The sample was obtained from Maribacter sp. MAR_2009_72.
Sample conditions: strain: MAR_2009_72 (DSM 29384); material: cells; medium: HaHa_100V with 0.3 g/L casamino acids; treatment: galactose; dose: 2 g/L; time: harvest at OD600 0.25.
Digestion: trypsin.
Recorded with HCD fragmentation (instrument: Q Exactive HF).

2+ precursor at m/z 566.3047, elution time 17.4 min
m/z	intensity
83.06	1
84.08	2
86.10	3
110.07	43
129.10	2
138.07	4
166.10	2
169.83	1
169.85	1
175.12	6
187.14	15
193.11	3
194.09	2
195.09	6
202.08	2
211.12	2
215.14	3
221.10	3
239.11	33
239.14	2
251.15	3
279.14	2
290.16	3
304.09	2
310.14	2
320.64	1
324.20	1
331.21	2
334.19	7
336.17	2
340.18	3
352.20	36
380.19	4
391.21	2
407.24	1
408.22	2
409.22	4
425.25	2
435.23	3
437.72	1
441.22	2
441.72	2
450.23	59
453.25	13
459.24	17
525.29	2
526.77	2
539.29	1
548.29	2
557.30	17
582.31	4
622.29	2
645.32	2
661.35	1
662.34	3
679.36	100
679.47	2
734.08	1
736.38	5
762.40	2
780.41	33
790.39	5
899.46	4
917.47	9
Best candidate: TLHTPGGHGVR - 0.99
Formula: C48H78N18O14
Cleavages seen: 7 of 10
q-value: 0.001
Assigned peaks:
679.36 y7
450.23 y9-18^2
110.07 imm. H
352.20 b3
239.11 internal-HT
780.41 y8
557.30 p-18^2
459.24 y9^2
187.14 a2
453.25 b4
917.47 y9
334.19 b3-18
175.12 y1
195.09 internal-GH
582.31 y6
899.46 y9-18
435.23 b4-18
221.10 internal-HT-18
251.15 internal-LH
662.34 y7-17
215.14 b2
340.18 y7^2
86.10 imm. L/I
211.12 internal-HT-28
336.17 internal-HTP
762.40 y8-18
425.25 a4
331.21 y3
525.29 y5
324.20 a3